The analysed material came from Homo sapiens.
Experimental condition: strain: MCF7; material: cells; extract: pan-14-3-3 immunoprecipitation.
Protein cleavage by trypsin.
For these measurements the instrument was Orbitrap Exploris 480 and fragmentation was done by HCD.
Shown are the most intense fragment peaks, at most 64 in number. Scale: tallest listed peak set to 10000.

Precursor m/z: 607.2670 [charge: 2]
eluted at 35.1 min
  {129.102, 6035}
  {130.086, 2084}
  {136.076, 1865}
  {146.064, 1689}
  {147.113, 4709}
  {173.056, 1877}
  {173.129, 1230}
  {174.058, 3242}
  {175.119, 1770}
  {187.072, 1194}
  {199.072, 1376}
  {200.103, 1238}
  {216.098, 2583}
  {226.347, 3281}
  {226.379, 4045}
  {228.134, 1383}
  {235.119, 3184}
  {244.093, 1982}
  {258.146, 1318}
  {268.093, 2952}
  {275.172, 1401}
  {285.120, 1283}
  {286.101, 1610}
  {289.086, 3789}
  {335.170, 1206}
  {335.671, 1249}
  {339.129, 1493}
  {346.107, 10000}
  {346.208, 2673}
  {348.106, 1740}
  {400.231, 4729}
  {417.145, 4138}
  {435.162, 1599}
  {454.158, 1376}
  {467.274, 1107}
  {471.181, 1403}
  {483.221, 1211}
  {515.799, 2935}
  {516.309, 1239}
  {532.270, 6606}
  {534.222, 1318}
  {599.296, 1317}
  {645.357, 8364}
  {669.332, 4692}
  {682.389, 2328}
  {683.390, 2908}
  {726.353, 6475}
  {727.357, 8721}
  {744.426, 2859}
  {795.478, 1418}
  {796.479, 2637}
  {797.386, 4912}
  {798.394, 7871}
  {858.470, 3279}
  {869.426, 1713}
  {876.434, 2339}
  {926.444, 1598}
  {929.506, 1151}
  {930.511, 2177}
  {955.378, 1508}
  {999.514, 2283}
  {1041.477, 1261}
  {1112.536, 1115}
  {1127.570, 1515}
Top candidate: [Acetyl]-MDGAAGPGDGPAR
Match probability: 99%
Modified residues: acetylation on the N-terminus
Elemental formula: C48H76N16O19S
Monoisotopic mass: 1212.5193 Da
Error: +0.1 ppm
Intensity explained: 28%
Bonds covered: 8 of 12
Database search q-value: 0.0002
From protein: Echinoderm microtubule-associated protein-like 3 (EML3, Q32P44)
Residues: 1-13
Taxon: Homo sapiens
Stretches of unproven order: P7-D9, G10-A12
What each peak is:
ion	m/z
a1	146.06
b1	174.06
y1	175.12
int. GAA	200.10
int. DGA	244.09
b2	289.09
y7 2+	335.17
b3	346.11
y4	400.23
b4	417.15
y7	669.33
y8	726.35
y9	797.39